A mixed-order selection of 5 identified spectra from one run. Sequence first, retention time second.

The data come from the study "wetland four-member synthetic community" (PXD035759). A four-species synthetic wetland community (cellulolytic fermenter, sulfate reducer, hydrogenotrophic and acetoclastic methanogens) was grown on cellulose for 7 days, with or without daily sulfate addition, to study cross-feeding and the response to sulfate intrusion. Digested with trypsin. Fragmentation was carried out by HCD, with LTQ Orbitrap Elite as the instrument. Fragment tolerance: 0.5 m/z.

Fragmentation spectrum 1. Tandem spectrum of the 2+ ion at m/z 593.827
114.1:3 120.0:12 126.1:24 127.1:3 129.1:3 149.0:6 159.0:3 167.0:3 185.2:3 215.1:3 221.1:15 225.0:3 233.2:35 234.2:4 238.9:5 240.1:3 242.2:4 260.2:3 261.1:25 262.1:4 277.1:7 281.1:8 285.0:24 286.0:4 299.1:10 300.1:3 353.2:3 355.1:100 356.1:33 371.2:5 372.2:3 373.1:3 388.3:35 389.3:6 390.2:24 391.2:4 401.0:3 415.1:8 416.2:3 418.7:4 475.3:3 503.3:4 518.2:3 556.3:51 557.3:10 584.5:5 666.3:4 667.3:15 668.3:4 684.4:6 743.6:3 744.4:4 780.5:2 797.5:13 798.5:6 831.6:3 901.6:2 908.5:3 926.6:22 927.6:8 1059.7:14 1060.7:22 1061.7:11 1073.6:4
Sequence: LFELQPAPGSK - high, 99%
Peaks accounted for:
114.1 3 ?
120.0 12 immonium F
126.1 24 ?
127.1 3 ?
129.1 3 y1-H2O
149.0 6 ?
159.0 3 ?
167.0 3 ?
185.2 3 ?
215.1 3 ?
221.1 15 y5-H2O^2
225.0 3 ?
233.2 35 a2
234.2 4 y2
238.9 5 ?
240.1 3 ?
242.2 4 ?
260.2 3 ?
261.1 25 b2
262.1 4 ?
277.1 7 ?
281.1 8 ?
285.0 24 ?
286.0 4 ?
299.1 10 ?
300.1 3 ?
353.2 3 ?
355.1 100 ?
356.1 33 ?
371.2 5 y4-NH3
372.2 3 ?
373.1 3 ?
388.3 35 y4
389.3 6 y4 iso1
390.2 24 b3
391.2 4 b3 iso1
401.0 3 ?
415.1 8 ?
416.2 3 ?
418.7 4 ?
475.3 3 a4
503.3 4 b4
518.2 3 ?
556.3 51 y6
557.3 10 y6 iso1
584.5 5 ?
666.3 4 y7-H2O
667.3 15 y7-NH3
668.3 4 y7-NH3 iso1
684.4 6 y7
743.6 3 ?
744.4 4 ?
780.5 2 y8-NH3
797.5 13 y8
798.5 6 y8 iso1
831.6 3 ?
901.6 2 ?
908.5 3 y9-H2O
926.6 22 y9
927.6 8 y9 iso1
1059.7 14 ?
1060.7 22 ?
1061.7 11 ?
1073.6 4 y10
Eluted at 28.9 min

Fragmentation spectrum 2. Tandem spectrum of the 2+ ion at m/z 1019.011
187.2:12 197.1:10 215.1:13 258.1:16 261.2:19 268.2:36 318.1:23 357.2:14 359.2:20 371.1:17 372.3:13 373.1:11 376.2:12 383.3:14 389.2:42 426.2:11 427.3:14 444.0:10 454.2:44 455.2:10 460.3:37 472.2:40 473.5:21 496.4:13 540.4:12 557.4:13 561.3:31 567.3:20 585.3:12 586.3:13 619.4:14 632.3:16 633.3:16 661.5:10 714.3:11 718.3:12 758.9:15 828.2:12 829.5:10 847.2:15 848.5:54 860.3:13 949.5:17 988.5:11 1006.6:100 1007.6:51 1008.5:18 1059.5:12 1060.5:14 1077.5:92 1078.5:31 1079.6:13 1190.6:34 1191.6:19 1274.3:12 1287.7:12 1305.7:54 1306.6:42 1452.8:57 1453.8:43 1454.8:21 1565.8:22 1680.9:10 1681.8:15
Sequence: LTAADLFDLAGTSEATAAGNK - high, 99%
Peaks accounted for:
187.2 12 a2
197.1 10 b2-H2O
215.1 13 b2
258.1 16 a3
261.2 19 y2
268.2 36 b3-H2O
318.1 23 y3
357.2 14 b4
359.2 20 ?
371.1 17 ?
372.3 13 ?
373.1 11 ?
376.2 12 ?
383.3 14 ?
389.2 42 y4
426.2 11 ?
427.3 14 ?
444.0 10 ?
454.2 44 b5-H2O
455.2 10 b5-H2O iso1
460.3 37 y5
472.2 40 b5
473.5 21 ?
496.4 13 ?
540.4 12 ?
557.4 13 a6
561.3 31 y6
567.3 20 b6-H2O
585.3 12 b6
586.3 13 ?
619.4 14 ?
632.3 16 y7
633.3 16 ?
661.5 10 ?
714.3 11 ?
718.3 12 ?
758.9 15 ?
828.2 12 ?
829.5 10 ?
847.2 15 ?
848.5 54 y9
860.3 13 ?
949.5 17 y10
988.5 11 y11-H2O
1006.6 100 y11
1007.6 51 y11 iso1
1008.5 18 ?
1059.5 12 y12-H2O
1060.5 14 ?
1077.5 92 y12
1078.5 31 y12 iso1
1079.6 13 ?
1190.6 34 y13
1191.6 19 y13 iso1
1274.3 12 ?
1287.7 12 y14-H2O
1305.7 54 y14
1306.6 42 y14 iso1
1452.8 57 y15
1453.8 43 y15 iso1
1454.8 21 ?
1565.8 22 y16
1680.9 10 y17
1681.8 15 ?
Eluted at 50.9 min

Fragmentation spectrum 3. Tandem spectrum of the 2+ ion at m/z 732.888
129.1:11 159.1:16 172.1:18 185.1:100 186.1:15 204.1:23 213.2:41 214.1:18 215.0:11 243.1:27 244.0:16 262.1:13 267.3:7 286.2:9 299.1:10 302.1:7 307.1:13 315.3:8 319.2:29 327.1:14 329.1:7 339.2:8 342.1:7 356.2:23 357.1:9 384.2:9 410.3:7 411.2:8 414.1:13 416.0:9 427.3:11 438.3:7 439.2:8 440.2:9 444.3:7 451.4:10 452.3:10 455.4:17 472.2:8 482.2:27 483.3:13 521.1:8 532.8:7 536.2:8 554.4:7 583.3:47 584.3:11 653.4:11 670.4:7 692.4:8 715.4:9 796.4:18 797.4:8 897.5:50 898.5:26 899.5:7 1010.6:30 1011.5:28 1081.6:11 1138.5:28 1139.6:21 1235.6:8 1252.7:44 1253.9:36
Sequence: LVNGALTNVTYDGK - high, 99%
Peaks accounted for:
129.1 11 y1-H2O
159.1 16 ?
172.1 18 ?
185.1 100 a2
186.1 15 ?
204.1 23 y2
213.2 41 b2
214.1 18 ?
215.0 11 ?
243.1 27 ?
244.0 16 ?
262.1 13 ?
267.3 7 ?
286.2 9 ?
299.1 10 a3
302.1 7 y3-NH3
307.1 13 ?
315.3 8 ?
319.2 29 y3
327.1 14 b3
329.1 7 ?
339.2 8 ?
342.1 7 ?
356.2 23 a4
357.1 9 ?
384.2 9 b4
410.3 7 ?
411.2 8 ?
414.1 13 ?
416.0 9 ?
427.3 11 a5
438.3 7 b5-NH3
439.2 8 ?
440.2 9 ?
444.3 7 ?
451.4 10 ?
452.3 10 ?
455.4 17 b5
472.2 8 ?
482.2 27 y4
483.3 13 ?
521.1 8 ?
532.8 7 ?
536.2 8 ?
554.4 7 ?
583.3 47 y5
584.3 11 y5 iso1
653.4 11 ?
670.4 7 ?
692.4 8 ?
715.4 9 ?
796.4 18 y7
797.4 8 y7 iso1
897.5 50 y8
898.5 26 y8 iso1
899.5 7 ?
1010.6 30 y9
1011.5 28 ?
1081.6 11 y10
1138.5 28 y11
1139.6 21 y11 iso1
1235.6 8 y12-NH3
1252.7 44 y12
1253.9 36 y12 iso1
Eluted at 28.5 min

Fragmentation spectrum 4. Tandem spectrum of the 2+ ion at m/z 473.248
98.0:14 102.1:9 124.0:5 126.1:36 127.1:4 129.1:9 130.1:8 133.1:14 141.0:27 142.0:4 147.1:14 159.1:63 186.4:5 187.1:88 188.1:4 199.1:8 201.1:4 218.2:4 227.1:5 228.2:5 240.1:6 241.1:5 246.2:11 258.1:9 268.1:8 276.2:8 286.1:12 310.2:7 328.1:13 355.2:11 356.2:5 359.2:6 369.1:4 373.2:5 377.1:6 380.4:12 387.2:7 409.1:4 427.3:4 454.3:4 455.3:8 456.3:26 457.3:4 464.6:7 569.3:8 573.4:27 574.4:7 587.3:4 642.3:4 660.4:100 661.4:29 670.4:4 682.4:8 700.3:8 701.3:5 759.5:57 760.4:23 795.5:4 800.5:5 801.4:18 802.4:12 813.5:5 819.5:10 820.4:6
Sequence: GEVSVPTEK - high, 99%
Peaks accounted for:
98.0 14 ?
102.1 9 ?
124.0 5 ?
126.1 36 ?
127.1 4 ?
129.1 9 y1-H2O
130.1 8 ?
133.1 14 ?
141.0 27 ?
142.0 4 ?
147.1 14 y1
159.1 63 a2
186.4 5 ?
187.1 88 b2
188.1 4 ?
199.1 8 ?
201.1 4 ?
218.2 4 ?
227.1 5 ?
228.2 5 ?
240.1 6 ?
241.1 5 ?
246.2 11 ?
258.1 9 a3 or y2-H2O
268.1 8 b3-H2O
276.2 8 y2
286.1 12 b3
310.2 7 ?
328.1 13 ?
355.2 11 b4-H2O
356.2 5 ?
359.2 6 y3-H2O
369.1 4 ?
373.2 5 b4
377.1 6 y3
380.4 12 y7^2
387.2 7 ?
409.1 4 ?
427.3 4 ?
454.3 4 b5-H2O
455.3 8 ?
456.3 26 y4-H2O
457.3 4 ?
464.6 7 ?
569.3 8 b6
573.4 27 y5
574.4 7 y5 iso1
587.3 4 ?
642.3 4 ?
660.4 100 y6
661.4 29 y6 iso1
670.4 4 b7
682.4 8 ?
700.3 8 ?
701.3 5 ?
759.5 57 y7
760.4 23 y7 iso1
795.5 4 ?
800.5 5 ?
801.4 18 ?
802.4 12 ?
813.5 5 ?
819.5 10 ?
820.4 6 ?
Eluted at 13.3 min

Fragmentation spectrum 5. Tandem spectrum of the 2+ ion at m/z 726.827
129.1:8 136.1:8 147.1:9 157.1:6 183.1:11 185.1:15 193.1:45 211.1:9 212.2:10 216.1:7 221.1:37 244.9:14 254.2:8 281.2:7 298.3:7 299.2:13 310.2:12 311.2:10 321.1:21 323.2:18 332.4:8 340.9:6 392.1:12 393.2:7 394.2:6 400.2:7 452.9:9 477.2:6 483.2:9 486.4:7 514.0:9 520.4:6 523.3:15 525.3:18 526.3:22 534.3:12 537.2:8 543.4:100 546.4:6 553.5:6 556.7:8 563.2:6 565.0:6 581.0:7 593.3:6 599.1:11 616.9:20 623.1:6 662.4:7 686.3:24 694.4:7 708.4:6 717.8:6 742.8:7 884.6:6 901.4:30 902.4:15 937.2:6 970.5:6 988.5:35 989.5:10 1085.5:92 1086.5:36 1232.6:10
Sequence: GYFPSSQYMASSK - high, 99%
Peaks accounted for:
129.1 8 y1-H2O
136.1 8 immonium Y
147.1 9 y1
157.1 6 ?
183.1 11 ?
185.1 15 ?
193.1 45 a2
211.1 9 ?
212.2 10 ?
216.1 7 y2-H2O
221.1 37 b2
244.9 14 ?
254.2 8 ?
281.2 7 ?
298.3 7 ?
299.2 13 ?
310.2 12 ?
311.2 10 ?
321.1 21 y3
323.2 18 ?
332.4 8 ?
340.9 6 ?
392.1 12 y4
393.2 7 ?
394.2 6 ?
400.2 7 ?
452.9 9 ?
477.2 6 ?
483.2 9 ?
486.4 7 ?
514.0 9 ?
520.4 6 ?
523.3 15 y5
525.3 18 ?
526.3 22 ?
534.3 12 b5-H2O
537.2 8 ?
543.4 100 y10^2
546.4 6 ?
553.5 6 ?
556.7 8 ?
563.2 6 ?
565.0 6 ?
581.0 7 ?
593.3 6 ?
599.1 11 ?
616.9 20 y11^2
623.1 6 ?
662.4 7 ?
686.3 24 y6
694.4 7 ?
708.4 6 ?
717.8 6 parent-H2O^2
742.8 7 ?
884.6 6 ?
901.4 30 y8
902.4 15 y8 iso1
937.2 6 ?
970.5 6 y9-H2O
988.5 35 y9
989.5 10 y9 iso1
1085.5 92 y10
1086.5 36 y10 iso1
1232.6 10 y11
Eluted at 29.6 min